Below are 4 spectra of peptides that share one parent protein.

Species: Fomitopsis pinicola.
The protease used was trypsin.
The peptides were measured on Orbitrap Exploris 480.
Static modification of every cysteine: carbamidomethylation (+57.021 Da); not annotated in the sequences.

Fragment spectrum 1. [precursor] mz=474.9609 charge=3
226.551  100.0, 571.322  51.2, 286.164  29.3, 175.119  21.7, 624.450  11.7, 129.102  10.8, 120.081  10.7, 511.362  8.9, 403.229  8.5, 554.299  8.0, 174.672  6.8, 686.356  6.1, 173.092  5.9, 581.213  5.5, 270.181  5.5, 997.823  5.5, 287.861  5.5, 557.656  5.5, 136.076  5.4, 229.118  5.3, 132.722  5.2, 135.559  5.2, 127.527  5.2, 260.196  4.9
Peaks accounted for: 175.119 -> y1 | 403.229 -> y3 | 571.322 -> y5 | 286.164 -> y5 2+ | 686.356 -> y6 | 511.362 -> b5 | 624.450 -> b6 | 554.299 -> y5-NH3 | 229.118 -> ID internal | 270.181 -> VVA internal
Interpretation: LKVVALIDPAIDR
P(correct): 99%
Lower-ranked matches: none

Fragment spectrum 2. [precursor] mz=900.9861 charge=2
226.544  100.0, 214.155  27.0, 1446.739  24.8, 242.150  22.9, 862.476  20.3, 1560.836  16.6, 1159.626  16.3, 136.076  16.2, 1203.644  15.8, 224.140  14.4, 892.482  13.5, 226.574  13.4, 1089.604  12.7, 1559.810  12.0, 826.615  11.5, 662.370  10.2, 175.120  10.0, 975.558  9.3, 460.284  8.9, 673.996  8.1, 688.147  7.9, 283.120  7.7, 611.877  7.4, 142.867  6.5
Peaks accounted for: 175.120 -> y1 | 460.284 -> y4 | 662.370 -> y6 | 862.476 -> y8 | 975.558 -> y9 | 1089.604 -> y10 | 1203.644 -> y11 | 1446.739 -> y13 | 1559.810 -> y14 | 242.150 -> b2 | 224.140 -> b2-H2O | 214.155 -> a2 | 892.482 -> precursor-NH3 2+
Interpretation: QIINENNLTVMATIAR
P(correct): 99%
Lower-ranked matches: none

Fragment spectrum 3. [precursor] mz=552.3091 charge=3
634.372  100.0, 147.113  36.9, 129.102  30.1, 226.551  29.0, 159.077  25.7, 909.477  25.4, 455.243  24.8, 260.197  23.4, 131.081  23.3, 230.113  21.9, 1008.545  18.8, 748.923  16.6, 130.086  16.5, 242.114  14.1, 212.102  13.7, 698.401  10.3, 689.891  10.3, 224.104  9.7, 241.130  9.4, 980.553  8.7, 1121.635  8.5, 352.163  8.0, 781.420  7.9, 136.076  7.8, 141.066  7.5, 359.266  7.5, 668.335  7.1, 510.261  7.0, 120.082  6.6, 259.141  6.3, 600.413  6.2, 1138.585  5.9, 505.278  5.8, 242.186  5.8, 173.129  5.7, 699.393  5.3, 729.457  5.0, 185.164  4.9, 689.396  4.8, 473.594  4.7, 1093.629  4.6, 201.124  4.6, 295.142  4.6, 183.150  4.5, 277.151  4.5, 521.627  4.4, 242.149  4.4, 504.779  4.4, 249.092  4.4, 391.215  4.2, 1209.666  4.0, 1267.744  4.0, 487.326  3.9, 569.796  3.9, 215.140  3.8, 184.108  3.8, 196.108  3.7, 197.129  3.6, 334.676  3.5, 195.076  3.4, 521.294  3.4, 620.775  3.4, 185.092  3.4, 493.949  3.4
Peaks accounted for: 147.113 -> y1 | 260.197 -> y2 | 359.266 -> y3 | 487.326 -> y4 | 600.413 -> y5 | 729.457 -> y6 | 1267.744 -> y11 | 634.372 -> y11 2+ | 698.401 -> y12 2+ | 748.923 -> y13 2+ | 159.077 -> b2 | 129.102 -> y1-H2O | 130.086 -> y1-NH3 | 242.186 -> y2-H2O | 689.396 -> y12-H2O 2+ | 689.891 -> y12-NH3 2+ | 141.066 -> b2-H2O | 242.114 -> b3-H2O | 131.081 -> a2 | 212.102 -> TQ-H2O internal | 230.113 -> TQ internal | 242.149 -> LQ internal | 668.335 -> PGRDIE internal
Interpretation: GTTQPGRDIELQVLK
P(correct): 99%
Lower-ranked matches: none

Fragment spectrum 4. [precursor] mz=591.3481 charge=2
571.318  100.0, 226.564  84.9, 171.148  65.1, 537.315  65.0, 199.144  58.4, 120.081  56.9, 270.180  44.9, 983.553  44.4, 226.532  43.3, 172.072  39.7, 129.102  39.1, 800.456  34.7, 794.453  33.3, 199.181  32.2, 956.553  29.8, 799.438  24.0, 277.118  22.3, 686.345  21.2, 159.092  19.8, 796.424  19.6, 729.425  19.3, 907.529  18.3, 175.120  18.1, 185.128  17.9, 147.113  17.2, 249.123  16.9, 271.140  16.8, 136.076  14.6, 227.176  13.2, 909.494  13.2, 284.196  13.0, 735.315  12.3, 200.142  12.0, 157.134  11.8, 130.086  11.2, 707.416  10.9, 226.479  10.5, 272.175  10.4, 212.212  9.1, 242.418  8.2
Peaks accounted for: 175.120 -> y1 | 571.318 -> y5 | 686.345 -> y6 | 799.438 -> y7 | 983.553 -> y9 | 199.144 -> b2 | 270.180 -> b3 | 171.148 -> a2 | 284.196 -> VAL internal
Interpretation: VVALIDPAIDR
P(correct): 99%
Lower-ranked matches: none

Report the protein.
NAD binding dehydrogenase (FOMPIDRAFT_1021223, S8ETQ8, Fomitopsis schrenkii).

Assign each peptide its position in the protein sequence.
LKVVALIDPAIDR (95-107), VVALIDPAIDR (97-107), GTTQPGRDIELQVLK (159-173), QIINENNLTVMATIAR (228-243).

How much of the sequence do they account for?
10%, that is 44 of 446 residues.